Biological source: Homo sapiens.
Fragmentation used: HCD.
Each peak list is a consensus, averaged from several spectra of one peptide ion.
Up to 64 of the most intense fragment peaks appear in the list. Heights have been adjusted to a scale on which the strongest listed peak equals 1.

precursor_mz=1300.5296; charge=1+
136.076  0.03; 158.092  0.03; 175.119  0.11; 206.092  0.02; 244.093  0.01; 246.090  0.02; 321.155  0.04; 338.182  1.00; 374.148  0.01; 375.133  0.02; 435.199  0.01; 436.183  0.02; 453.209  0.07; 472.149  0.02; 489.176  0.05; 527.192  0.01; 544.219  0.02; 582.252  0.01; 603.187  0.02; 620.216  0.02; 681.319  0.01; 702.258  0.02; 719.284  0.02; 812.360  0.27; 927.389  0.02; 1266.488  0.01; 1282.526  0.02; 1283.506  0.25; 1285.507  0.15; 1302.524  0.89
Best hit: NMQDMVEDYR
Probability: 0.99
Calculated monoisotopic mass: 1299.5224 Da
Matched intensity: 62%
From protein: Keratin, type II cytoskeletal 1 (KRT1, P04264)
Protein positions: 258-267
Organism: Homo sapiens
Order not shown by the fragments: N1-M2
Peak labels: y1 at 175.119 | y2 at 338.182 | y3 at 453.209 | y4 at 582.252 | y5 at 681.319 | y6 at 812.360 | y7 at 927.389 | b2 at 246.090 | b3 at 374.148 | b4 at 489.176 | b5 at 620.216 | b6 at 719.284 | y3-H2O at 435.199 | b5-NH3 at 603.187 | b6-NH3 at 702.258 | p-H2O at 1282.526 | p-NH3 at 1283.506 | int(QD) at 244.093 | int(MQD) at 375.133 | Imm-Y at 136.076